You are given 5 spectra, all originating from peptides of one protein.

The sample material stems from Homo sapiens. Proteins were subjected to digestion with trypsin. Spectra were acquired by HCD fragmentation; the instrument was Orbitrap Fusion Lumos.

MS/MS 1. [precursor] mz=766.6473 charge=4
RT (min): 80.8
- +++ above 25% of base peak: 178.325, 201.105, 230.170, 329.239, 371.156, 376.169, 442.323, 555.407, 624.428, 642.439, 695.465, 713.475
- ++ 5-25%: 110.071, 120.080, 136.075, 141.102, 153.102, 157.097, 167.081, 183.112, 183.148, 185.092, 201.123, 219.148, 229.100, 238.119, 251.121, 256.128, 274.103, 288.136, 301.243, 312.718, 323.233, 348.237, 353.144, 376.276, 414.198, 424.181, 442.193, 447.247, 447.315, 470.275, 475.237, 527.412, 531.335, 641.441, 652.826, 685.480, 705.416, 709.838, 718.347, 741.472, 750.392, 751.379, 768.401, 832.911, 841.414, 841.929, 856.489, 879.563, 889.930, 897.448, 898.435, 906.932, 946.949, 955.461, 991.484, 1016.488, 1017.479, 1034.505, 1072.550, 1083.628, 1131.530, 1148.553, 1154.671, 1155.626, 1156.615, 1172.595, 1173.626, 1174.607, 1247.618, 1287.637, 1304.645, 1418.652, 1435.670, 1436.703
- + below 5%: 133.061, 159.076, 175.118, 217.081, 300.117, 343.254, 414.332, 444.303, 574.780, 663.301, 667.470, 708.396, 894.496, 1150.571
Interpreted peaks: 133.061 [y1], 897.448 [y5], 1034.505 [y6], 1148.553 [y7], 574.780 [y7(2+)], 1247.618 [y8], 1304.645 [y9], 652.826 [y9(2+)], 718.347 [y10(2+)], 841.414 [y12(2+)], 906.932 [y13(2+)], 955.461 [y14(2+)], 329.239 [b1], 442.323 [b2], 555.407 [b3], 642.439 [b4], 713.475 [b5], 1083.628 [b9], 1154.671 [b10], 750.392 [y4-18], 751.379 [y4-17], 1017.479 [y6-17], 1131.530 [y7-17], 1418.652 [y10-17], 709.838 [y10-17(2+)], 946.949 [y14-17(2+)], 624.428 [b4-18], 695.465 [b5-18], 301.243 [a1], 414.332 [a2], 527.412 [a3], 685.480 [a5], 157.097 [internal GV], 159.076 [internal SA], 167.081 [internal PS-18], 183.112 [internal IS-18], 185.092 [internal PS], 201.105 [internal PM-28], 201.123 [internal IS], 229.100 [internal PM], 238.119 [internal SAP-18], 256.128 [internal SAP], 274.103 [internal SAD], 288.136 [internal VMG], 371.156 [internal PSAD], 376.169 [internal PMF], 442.193 [internal PSADA], 475.237 [internal PMFV], 663.301 [internal PMFVMG], 110.071 [immonium H], 120.080 [immonium F], 136.075 [immonium Y], 230.170 [cleaved tag]
What it could be:
  [TMT6plex]-VIISAPSADAPMFVMGVNHEK[TMT6plex]YDN [0.99]

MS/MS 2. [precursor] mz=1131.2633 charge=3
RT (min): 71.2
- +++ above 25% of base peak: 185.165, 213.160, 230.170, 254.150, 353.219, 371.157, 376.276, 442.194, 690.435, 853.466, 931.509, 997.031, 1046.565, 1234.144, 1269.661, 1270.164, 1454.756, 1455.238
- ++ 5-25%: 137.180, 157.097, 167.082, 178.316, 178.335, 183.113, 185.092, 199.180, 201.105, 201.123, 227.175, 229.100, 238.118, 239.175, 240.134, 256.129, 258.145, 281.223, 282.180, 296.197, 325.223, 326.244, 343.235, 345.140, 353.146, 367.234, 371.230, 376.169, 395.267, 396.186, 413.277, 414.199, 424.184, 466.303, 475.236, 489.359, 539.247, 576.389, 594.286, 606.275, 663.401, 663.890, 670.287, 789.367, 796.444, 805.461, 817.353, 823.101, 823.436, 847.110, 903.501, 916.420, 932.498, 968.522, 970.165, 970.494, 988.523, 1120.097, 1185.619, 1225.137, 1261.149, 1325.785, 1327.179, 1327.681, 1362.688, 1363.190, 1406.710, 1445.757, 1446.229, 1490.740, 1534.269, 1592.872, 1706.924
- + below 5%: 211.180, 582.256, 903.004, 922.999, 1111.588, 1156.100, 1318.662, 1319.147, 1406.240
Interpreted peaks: 376.276 [y1], 489.359 [y2], 576.389 [y3], 690.435 [y4], 805.461 [y5], 968.522 [y6], 1325.785 [y7], 663.401 [y7(2+)], 796.444 [y9(2+)], 853.466 [y10(2+)], 903.004 [y11(2+)], 931.509 [y12(2+)], 997.031 [y13(2+)], 1046.565 [y14(2+)], 1120.097 [y15(2+)], 1185.619 [y16(2+)], 1234.144 [y17(2+)], 1269.661 [y18(2+)], 1327.179 [y19(2+)], 1362.688 [y20(2+)], 1454.756 [y22(2+)], 213.160 [b2], 326.244 [b3], 413.277 [b4], 922.999 [y12-17(2+)], 988.523 [y13-17(2+)], 1111.588 [y15-17(2+)], 1225.137 [y17-18(2+)], 1261.149 [y18-17(2+)], 1318.662 [y19-17(2+)], 1446.229 [y22-17(2+)], 395.267 [b4-18], 466.303 [b5-18], 185.165 [a2], 157.097 [internal GV], 167.082 [internal PS-18], 183.113 [internal IS-18], 185.092 [internal PS], 199.180 [internal II-28], 201.105 [internal PM-28], 201.123 [internal IS], 227.175 [internal II], 229.100 [internal PM], 238.118 [internal SAP-18], 256.129 [internal SAP], 345.140 [internal SADA], 371.157 [internal PSAD], 376.169 [internal PMF], 442.194 [internal PSADA], 475.236 [internal PMFV], 539.247 [internal PSADAP], 606.275 [internal PMFVM], 230.170 [cleaved tag], 903.501 [y11(2+)+i], 1270.164 [y18(2+)+i], 1327.681 [y19(2+)+i], 1363.190 [y20(2+)+i]
What it could be:
  VIISAPSADAPMFVMGVNHEK[TMT6plex]YDNSLK[TMT6plex] [0.99]

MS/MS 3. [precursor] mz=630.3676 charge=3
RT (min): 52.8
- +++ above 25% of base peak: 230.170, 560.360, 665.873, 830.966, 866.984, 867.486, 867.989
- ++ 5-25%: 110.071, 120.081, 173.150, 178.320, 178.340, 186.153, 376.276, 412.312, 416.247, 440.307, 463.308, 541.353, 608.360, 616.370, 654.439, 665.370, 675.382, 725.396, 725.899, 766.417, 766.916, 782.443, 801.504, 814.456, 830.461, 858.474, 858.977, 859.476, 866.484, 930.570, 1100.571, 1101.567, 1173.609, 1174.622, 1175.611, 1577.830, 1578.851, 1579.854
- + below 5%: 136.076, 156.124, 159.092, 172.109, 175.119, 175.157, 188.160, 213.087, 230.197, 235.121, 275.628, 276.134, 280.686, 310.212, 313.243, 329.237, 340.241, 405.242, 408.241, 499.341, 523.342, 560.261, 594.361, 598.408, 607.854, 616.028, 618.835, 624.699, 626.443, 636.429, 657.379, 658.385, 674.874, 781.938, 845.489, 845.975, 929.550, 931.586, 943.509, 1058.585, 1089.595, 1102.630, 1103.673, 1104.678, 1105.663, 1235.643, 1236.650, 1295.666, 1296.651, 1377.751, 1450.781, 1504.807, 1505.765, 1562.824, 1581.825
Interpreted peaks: 376.276 [y1], 463.308 [y2], 560.360 [y3], 280.686 [y3(2+)], 675.382 [y4], 416.247 [y5(2+)], 1235.643 [y8], 674.874 [y9(2+)], 725.396 [y10(2+)], 781.938 [y11(2+)], 440.307 [b2], 541.353 [b3], 654.439 [b4], 801.504 [b5], 607.854 [b8(2+)], 665.370 [b9(2+)], 657.379 [y4-18], 814.456 [y5-17], 943.509 [y6-17], 665.873 [y9-18(2+)], 523.342 [b3-18], 636.429 [b4-18], 412.312 [a2], 626.443 [a4], 624.699 [precursor-17(3+)], 120.081 [immonium F], 230.170 [cleaved tag], 782.443 [y11(2+)+i], 1236.650 [y8+i]
What it could be:
  [TMT6plex]-PITIFQERDPSK[TMT6plex] [0.99]

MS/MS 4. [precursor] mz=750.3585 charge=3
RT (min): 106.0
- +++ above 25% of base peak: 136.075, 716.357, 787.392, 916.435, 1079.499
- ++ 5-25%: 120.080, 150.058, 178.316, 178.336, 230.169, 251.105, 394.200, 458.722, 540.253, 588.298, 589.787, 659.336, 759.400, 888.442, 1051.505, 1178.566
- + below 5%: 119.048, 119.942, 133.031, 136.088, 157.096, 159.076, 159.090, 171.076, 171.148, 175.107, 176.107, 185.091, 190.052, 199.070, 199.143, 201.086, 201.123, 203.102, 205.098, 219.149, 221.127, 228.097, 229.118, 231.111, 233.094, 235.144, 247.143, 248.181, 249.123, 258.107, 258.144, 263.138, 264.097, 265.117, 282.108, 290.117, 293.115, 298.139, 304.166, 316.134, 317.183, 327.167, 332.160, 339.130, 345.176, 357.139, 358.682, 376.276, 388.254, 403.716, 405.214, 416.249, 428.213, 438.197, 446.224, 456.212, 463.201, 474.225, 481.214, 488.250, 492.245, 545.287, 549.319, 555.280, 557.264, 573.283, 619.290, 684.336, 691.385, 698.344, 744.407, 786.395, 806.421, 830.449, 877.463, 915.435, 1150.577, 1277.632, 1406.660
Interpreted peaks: 150.058 [y1], 251.105 [y2], 416.249 [b1], 588.298 [b3], 659.336 [b4], 716.357 [b5], 787.392 [b6], 916.435 [b7], 1079.499 [b8], 1178.566 [b9], 1277.632 [b10], 233.094 [y2-18], 481.214 [y4-18], 698.344 [b5-18], 388.254 [a1], 759.400 [a6], 888.442 [a7], 1051.505 [a8], 1150.577 [a9], 157.096 [internal GV], 159.076 [internal TG], 171.148 [internal VV-28], 175.107 [internal TT-28], 185.091 [internal TT-18], 199.143 [internal VV], 201.086 [internal AE], 201.123 [internal VE-28], 203.102 [internal TT], 219.149 [internal VF-28], 221.127 [internal FT-28], 229.118 [internal VE], 231.111 [internal FT-18], 235.144 [internal YV-28], 247.143 [internal VF], 249.123 [internal FT], 258.107 [internal GAE], 258.144 [internal TGV], 263.138 [internal YV], 265.117 [internal EY-28], 293.115 [internal EY], 304.166 [internal GVF], 345.176 [internal STGV], 405.214 [internal TGVF], 120.080 [immonium F], 136.075 [immonium Y], 159.090 [immonium W], 230.169 [cleaved tag]
What it could be:
  [TMT6plex]-WGDAGAEYVVESTGVFTTM [0.99]

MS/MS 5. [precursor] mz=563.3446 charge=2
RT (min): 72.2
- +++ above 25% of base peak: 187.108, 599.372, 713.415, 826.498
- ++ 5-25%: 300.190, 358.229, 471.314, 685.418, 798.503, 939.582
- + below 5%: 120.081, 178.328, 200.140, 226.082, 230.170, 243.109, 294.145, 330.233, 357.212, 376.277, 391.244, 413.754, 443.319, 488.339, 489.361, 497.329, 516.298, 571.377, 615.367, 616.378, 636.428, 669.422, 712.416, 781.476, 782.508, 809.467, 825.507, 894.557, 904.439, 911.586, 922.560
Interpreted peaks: 187.108 [y2], 300.190 [y3], 358.229 [b2], 471.314 [b3], 599.372 [b4], 713.415 [b5], 826.498 [b6], 939.582 [b7], 809.467 [b6-17], 922.560 [b7-17], 330.233 [a2], 443.319 [a3], 571.377 [a4], 685.418 [a5], 798.503 [a6], 911.586 [a7], 243.109 [internal QN], 230.170 [cleaved tag]
What it could be:
  [TMT6plex]-GALQNIIPA [0.99]

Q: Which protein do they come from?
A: Glyceraldehyde-3-phosphate dehydrogenase (GAPDH, P04406).

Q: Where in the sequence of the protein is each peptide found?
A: PITIFQERDPSK (73-84), WGDAGAEYVVESTGVFTTM (87-105), VIISAPSADAPMFVMGVNHEKYDN (119-142), VIISAPSADAPMFVMGVNHEKYDNSLK (119-145), GALQNIIPA (201-209).

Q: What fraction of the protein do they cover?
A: 20% (67 of 335 residues).